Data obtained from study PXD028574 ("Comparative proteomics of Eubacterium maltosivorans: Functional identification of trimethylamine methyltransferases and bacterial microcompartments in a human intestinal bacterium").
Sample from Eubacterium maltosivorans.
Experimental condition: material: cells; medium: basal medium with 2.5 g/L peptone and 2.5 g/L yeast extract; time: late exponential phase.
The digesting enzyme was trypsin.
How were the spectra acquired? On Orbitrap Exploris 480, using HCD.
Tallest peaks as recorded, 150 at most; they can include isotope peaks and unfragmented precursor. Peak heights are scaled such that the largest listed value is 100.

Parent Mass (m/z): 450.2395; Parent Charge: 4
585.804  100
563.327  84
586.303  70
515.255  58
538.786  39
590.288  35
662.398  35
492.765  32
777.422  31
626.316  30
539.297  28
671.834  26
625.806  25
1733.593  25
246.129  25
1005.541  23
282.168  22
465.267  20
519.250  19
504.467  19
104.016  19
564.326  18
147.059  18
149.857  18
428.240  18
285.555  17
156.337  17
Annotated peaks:
* 428.24 = y7²⁺
* 492.77 = y8²⁺
* 515.26 = b4
* 585.80 = y9²⁺
* 586.30 = y9²⁺+i
* 671.83 = b10²⁺
Ranked matches: {"TRQEIWERENIAPR": "90%"}
PTMs: none | Monoisotopic mass: 1796.9282 Da | Precursor error: +0.4 ppm | Matched intensity: 35% | Bond coverage: 5 of 13 | Stretches of unproven order: T1-E4, R8-N10, I11-R14